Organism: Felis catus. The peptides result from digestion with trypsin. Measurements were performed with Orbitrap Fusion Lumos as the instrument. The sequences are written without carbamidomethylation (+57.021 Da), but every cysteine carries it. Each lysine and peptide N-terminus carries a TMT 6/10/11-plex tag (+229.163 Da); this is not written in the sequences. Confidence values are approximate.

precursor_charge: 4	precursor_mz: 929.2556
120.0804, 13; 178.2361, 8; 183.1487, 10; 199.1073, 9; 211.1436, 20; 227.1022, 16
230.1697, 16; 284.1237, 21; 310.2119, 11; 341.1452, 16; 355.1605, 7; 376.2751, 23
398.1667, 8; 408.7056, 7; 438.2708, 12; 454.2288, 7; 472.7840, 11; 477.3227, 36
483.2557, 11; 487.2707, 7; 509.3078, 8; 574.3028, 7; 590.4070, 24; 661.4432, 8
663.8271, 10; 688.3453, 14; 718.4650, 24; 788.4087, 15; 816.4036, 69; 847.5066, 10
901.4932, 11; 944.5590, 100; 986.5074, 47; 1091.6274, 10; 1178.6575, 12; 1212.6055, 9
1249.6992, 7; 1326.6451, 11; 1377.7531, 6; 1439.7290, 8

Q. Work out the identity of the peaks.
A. 376.2751 -> y1 +K, 477.3227 -> y2 +T, 590.4070 -> y3 +L, 661.4432 -> y4 +A, 718.4650 -> y5 +G, 847.5066 -> y6 +E, 944.5590 -> y7 +P, 472.7840 -> y7++, 1091.6274 -> y8 +F, 1178.6575 -> y9 +S, 1249.6992 -> y10 +A, 1377.7531 -> y11 +Q, 487.2707 -> b2 +QE, 574.3028 -> b3 +S, 688.3453 -> b4 +N, 816.4036 -> b5 +Q, 986.5074 -> b7 +IG, 1212.6055 -> b9 +PE, 1326.6451 -> b11 +GG, 1439.7290 -> b12 +I, 788.4087 -> a5, 183.1487 -> internal PL-CO, 199.1073 -> internal PE-CO, 211.1436 -> internal PL, 227.1022 -> internal PE, 284.1237 -> internal GPE, 310.2119 -> internal VPL, 341.1452 -> internal GPEG, 355.1605 -> internal PEGA, 438.2708 -> internal PLVQ, 454.2288 -> internal PEGGI, 509.3078 -> internal PLVQA, 120.0804 -> immonium F, 230.1697 -> cleaved tag

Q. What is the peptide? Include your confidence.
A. QESNQIGPEGGILSSTTVPLVQASFPEGALTK (secure, 99%)